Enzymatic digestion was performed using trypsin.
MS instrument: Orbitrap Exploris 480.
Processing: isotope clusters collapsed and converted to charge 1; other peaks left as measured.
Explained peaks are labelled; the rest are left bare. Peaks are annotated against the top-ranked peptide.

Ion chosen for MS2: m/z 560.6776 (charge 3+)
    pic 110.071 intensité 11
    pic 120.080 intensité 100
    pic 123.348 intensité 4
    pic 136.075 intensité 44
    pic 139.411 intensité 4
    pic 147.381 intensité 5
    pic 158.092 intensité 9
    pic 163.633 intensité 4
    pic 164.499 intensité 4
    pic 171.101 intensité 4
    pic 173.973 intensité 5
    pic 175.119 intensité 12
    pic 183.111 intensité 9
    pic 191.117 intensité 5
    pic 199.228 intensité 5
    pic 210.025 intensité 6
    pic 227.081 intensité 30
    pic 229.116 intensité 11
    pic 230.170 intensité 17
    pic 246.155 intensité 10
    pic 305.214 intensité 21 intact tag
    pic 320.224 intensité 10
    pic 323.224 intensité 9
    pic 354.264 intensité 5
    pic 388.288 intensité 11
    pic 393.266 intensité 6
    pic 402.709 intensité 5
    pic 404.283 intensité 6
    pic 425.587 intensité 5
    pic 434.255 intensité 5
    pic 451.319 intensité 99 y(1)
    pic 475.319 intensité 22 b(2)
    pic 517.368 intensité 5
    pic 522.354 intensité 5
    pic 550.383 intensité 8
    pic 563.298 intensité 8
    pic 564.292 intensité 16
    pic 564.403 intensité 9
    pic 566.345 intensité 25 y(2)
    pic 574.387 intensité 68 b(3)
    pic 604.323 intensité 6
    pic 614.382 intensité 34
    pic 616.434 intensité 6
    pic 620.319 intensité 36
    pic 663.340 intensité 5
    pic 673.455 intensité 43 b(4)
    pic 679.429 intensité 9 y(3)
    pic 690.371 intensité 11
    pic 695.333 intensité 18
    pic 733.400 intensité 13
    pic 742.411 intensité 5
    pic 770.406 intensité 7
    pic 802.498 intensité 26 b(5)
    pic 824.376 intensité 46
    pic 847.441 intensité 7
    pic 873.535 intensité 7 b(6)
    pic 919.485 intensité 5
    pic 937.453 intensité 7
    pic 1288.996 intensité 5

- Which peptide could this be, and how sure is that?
  * (+304.21)-GLVVEAQLDK(+304.21) (very strong, 99%)

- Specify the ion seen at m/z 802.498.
  The peak at m/z 802.498 belongs to b(5), i.e. the first 5 residues (GLVVE), charge 1+.